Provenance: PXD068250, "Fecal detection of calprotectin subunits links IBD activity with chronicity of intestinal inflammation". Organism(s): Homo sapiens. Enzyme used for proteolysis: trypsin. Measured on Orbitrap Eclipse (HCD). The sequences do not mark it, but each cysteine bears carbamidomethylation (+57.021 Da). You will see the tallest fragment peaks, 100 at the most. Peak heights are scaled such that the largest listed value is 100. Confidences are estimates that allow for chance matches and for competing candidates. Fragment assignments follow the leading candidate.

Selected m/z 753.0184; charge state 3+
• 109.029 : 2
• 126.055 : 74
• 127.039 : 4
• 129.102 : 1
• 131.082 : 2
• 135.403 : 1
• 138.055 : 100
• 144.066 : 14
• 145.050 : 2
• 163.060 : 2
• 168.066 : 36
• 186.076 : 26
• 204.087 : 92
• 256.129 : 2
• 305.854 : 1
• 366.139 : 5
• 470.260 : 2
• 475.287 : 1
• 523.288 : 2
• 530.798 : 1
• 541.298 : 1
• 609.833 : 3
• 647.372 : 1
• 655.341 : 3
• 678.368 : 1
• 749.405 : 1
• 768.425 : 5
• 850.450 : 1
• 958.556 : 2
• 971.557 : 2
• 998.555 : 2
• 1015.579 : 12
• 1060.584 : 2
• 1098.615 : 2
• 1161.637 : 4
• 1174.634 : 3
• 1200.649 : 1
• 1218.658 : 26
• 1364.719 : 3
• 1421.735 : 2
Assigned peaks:
* 475.287 = y(4)
* 647.372 = y(6) +TA
* 129.102 = y(1)-H2O
* 138.055 = HexNAc fragment oxonium
* 144.066 = HexNAc fragment oxonium
* 168.066 = HexNAc-2H2O oxonium
* 186.076 = HexNAc-H2O oxonium
* 204.087 = HexNAc oxonium
* 366.139 = HexHexNAc oxonium
* 958.556 = Y0
* 1161.637 = Y1
* 1364.719 = Y2
Proposed peptide: TPLTAN[+1298.4760]ITK
Confidence: high, 90%
Formula: C92H157N15O49 | Bond coverage: 2 of 8